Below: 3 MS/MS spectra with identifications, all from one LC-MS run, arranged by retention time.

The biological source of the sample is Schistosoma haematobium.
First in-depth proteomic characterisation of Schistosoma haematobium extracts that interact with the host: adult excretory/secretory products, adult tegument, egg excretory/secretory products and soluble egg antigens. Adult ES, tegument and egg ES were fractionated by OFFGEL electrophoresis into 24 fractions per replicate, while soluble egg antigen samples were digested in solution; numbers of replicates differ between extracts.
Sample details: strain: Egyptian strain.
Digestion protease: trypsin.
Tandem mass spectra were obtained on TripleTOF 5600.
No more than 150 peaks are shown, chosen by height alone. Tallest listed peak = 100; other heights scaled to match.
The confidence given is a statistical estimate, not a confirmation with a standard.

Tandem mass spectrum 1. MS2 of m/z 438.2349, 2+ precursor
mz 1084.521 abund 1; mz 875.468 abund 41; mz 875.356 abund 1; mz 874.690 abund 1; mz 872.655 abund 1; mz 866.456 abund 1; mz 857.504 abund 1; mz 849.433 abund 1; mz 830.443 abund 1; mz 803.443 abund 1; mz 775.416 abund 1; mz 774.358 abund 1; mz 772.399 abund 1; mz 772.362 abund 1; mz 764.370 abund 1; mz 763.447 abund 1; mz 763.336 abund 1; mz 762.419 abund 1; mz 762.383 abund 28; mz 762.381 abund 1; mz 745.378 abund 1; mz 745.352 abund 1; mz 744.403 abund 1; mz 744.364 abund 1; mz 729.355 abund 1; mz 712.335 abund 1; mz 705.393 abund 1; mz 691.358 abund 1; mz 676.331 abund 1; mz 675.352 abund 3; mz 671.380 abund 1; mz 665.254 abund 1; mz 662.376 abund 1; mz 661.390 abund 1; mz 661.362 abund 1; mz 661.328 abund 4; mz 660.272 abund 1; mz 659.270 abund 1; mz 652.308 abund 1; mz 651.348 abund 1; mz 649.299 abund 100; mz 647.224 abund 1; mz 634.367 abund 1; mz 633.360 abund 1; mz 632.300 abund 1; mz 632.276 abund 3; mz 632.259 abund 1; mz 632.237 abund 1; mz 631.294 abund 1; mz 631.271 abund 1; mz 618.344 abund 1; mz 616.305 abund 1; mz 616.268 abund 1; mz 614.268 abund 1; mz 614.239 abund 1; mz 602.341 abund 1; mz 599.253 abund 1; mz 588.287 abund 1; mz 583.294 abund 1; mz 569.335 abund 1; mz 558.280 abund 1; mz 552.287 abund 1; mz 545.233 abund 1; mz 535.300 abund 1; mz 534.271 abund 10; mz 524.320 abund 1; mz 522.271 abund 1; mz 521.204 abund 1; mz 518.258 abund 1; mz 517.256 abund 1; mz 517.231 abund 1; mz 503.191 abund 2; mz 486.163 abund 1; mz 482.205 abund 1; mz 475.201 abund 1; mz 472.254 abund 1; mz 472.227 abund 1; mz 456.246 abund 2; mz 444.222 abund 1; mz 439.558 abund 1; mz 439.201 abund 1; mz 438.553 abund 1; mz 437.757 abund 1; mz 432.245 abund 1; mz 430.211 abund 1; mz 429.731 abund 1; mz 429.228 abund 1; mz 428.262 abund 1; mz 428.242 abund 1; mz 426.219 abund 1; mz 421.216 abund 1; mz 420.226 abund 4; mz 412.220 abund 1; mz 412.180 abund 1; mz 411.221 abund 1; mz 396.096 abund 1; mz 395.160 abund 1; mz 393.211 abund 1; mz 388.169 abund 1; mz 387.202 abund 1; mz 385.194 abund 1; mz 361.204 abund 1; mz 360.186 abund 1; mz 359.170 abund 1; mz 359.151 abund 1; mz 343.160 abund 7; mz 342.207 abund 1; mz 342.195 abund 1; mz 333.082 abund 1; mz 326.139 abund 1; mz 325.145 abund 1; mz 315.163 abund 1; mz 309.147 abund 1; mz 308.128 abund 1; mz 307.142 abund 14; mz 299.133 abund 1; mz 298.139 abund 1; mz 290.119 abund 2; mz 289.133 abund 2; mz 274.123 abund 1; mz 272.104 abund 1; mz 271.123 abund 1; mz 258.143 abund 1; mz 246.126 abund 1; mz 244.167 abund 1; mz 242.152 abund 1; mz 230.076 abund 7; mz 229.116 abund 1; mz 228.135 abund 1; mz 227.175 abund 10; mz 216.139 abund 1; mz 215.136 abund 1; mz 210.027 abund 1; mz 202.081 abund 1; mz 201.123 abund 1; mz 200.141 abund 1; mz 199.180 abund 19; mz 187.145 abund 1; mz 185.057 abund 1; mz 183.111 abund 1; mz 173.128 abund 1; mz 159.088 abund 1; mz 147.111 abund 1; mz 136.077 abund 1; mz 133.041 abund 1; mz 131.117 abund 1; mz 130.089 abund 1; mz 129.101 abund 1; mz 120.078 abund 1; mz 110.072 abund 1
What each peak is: 147.111 y1 +K, 307.142 y2 +C(cam), 420.226 y3 +L, 534.271 y4 +N, 649.299 y5 +D, 762.383 y6 +I, 227.175 b2 +LI, 342.207 b3 +D, 456.246 b4 +N, 569.335 b5 +L, 729.355 b6 +C(cam), 129.101 y1-H2O, 130.089 y1-NH3, 289.133 y2-H2O, 290.119 y2-NH3, 631.294 y5-H2O, 632.276 y5-NH3, 744.364 y6-H2O, 745.352 y6-NH3, 712.335 b6-NH3, 199.180 a2, 429.228 parent-H2O^2+, 429.731 parent-NH3^2+, 875.468 parent, 201.123 internal ID-CO, 202.081 internal DN-CO, 228.135 internal NL, 229.116 internal ID, 230.076 internal DN, 246.126 internal LC(cam)-CO, 274.123 internal LC(cam), 343.160 internal IDN, 503.191 internal DNLC(cam), 133.041 imm C(cam)
Ranking:
1. LIDNLC(cam)K (high, 99%)
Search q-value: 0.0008

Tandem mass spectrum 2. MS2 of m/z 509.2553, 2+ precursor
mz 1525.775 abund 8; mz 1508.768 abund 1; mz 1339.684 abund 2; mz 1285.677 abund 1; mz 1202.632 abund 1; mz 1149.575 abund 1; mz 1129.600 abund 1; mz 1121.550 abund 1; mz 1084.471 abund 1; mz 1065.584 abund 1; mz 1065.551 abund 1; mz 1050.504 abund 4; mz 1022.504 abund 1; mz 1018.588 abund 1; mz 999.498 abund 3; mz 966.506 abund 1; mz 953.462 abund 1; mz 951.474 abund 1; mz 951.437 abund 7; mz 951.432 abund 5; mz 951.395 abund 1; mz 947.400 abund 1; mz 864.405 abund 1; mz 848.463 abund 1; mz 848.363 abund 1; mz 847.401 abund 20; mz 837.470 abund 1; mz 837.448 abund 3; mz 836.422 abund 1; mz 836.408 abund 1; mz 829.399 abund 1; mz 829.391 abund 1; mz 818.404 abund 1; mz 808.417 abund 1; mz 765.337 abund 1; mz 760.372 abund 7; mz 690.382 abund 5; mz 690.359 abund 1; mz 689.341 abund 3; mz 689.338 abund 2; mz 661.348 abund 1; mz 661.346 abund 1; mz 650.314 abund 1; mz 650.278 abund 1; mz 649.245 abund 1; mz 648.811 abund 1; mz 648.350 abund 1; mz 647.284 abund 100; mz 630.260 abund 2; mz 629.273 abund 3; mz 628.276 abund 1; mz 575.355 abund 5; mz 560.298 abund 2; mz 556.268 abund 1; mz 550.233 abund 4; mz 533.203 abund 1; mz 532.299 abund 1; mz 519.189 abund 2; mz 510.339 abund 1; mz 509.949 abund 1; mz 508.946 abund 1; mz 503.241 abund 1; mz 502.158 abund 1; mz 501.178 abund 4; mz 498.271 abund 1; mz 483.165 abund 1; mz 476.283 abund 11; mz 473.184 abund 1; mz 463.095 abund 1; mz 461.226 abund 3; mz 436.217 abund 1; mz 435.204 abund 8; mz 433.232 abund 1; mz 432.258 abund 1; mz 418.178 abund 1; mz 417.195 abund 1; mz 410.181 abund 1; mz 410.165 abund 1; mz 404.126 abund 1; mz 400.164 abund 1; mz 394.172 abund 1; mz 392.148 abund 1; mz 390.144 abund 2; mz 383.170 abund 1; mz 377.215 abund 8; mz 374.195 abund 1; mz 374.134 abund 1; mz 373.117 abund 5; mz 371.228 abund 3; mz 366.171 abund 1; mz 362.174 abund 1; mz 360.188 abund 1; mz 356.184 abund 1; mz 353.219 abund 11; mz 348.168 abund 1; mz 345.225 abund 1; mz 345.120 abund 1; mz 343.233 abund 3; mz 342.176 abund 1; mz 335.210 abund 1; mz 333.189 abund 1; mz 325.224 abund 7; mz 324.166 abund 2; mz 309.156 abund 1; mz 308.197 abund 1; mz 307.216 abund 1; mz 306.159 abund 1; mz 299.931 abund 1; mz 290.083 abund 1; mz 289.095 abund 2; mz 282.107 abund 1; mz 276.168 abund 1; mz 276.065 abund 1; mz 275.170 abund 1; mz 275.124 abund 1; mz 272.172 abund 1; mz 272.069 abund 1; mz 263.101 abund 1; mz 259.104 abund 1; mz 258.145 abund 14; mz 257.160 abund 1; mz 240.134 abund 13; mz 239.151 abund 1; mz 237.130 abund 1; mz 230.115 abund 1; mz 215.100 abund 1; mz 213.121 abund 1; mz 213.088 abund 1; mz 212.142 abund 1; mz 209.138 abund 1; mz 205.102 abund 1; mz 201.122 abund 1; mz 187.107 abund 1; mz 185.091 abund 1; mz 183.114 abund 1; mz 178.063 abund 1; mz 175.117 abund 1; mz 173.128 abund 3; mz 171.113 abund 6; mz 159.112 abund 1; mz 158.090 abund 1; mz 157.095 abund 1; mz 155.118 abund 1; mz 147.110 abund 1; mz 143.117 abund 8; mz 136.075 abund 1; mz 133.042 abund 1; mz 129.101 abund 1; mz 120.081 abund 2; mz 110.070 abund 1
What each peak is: 275.170 y2 +QK, 435.204 y3 +C(cam), 550.233 y4 +D, 647.284 y5 +P, 760.372 y6 +I, 847.401 y7 +S, 171.113 b2 +GL, 258.145 b3 +S, 371.228 b4 +I, 129.101 y1-H2O, 257.160 y2-H2O, 417.195 y3-H2O, 418.178 y3-NH3, 533.203 y4-NH3, 629.273 y5-H2O, 630.260 y5-NH3, 829.391 y7-H2O, 240.134 b3-H2O, 353.219 b4-H2O, 143.117 a2, 343.233 a4, 173.128 internal LS-CO, 183.114 internal LS-H2O, 185.091 internal PD-CO, 201.122 internal LS, 213.088 internal PD, 276.065 internal DC(cam), 289.095 internal C(cam)Q, 373.117 internal PDC(cam), 404.126 internal DC(cam)Q, 501.178 internal PDC(cam)Q, 133.042 imm C(cam)
Ranking:
1. GLSIPDC(cam)QK (high, 99%)
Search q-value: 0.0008

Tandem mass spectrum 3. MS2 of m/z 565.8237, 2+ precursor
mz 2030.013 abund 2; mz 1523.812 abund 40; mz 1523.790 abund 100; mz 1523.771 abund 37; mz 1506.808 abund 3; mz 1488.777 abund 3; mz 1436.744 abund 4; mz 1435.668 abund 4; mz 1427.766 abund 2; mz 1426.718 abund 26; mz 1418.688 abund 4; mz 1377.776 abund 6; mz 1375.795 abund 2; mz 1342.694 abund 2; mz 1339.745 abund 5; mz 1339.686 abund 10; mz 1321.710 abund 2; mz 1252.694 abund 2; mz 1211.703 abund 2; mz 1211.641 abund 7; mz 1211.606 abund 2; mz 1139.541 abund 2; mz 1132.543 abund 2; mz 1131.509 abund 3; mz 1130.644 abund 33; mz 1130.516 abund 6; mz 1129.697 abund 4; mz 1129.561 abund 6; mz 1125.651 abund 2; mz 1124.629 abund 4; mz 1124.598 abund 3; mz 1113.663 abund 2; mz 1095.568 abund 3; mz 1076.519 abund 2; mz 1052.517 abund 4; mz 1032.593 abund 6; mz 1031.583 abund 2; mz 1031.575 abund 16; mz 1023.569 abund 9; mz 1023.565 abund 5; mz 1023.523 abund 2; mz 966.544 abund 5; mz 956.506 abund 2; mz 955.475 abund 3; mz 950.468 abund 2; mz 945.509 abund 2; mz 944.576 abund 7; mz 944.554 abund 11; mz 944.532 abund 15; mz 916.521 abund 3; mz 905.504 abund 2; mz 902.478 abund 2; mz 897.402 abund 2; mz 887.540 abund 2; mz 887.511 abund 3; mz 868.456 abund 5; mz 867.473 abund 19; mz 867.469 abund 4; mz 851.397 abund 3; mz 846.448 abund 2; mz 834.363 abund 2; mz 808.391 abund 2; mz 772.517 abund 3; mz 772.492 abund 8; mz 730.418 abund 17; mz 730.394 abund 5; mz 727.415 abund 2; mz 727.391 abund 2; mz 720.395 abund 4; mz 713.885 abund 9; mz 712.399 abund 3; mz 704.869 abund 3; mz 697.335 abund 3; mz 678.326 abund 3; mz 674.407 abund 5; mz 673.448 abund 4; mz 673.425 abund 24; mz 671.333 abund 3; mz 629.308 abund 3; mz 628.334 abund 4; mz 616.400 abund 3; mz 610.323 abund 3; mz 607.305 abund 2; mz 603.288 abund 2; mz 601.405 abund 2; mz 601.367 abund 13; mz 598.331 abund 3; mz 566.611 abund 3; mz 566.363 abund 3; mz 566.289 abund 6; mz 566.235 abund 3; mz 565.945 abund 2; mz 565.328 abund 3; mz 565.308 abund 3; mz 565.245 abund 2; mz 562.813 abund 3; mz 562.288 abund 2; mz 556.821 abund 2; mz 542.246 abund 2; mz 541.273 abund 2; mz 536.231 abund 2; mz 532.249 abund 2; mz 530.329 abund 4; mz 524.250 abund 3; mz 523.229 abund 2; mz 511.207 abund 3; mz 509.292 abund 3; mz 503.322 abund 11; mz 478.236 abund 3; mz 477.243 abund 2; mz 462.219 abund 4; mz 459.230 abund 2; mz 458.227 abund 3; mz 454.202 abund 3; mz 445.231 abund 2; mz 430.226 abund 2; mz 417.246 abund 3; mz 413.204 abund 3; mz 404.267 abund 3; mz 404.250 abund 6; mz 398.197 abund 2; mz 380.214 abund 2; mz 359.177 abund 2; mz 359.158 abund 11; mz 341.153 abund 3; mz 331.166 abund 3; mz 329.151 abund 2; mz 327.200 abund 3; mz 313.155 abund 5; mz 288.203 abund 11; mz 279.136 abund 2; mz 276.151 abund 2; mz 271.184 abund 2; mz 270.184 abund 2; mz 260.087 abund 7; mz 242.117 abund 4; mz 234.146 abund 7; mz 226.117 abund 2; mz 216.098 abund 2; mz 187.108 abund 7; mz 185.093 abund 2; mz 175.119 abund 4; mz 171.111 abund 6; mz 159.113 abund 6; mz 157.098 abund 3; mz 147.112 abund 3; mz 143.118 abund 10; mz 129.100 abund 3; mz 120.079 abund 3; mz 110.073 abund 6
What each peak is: 147.112 y1 +K, 234.146 y2 +S, 404.250 y4 +GI, 503.322 y5 +V, 616.400 y6 +I, 673.425 y7 +G, 772.492 y8 +V, 887.511 y9 +D, 944.532 y10 +G, 1031.575 y11 +S, 187.108 b2 +VS, 359.158 b4 +GD, 458.227 b5 +V, 628.334 b7 +GI, 727.391 b8 +V, 226.117 b3-H2O, 341.153 b4-H2O, 610.323 b7-H2O, 966.544 b11-H2O, 159.113 a2, 556.821 parent-H2O^2+, 1130.644 parent, 459.230 b5 iso1
Ranking:
1. VSGDVGIVGISK (high, 99%)
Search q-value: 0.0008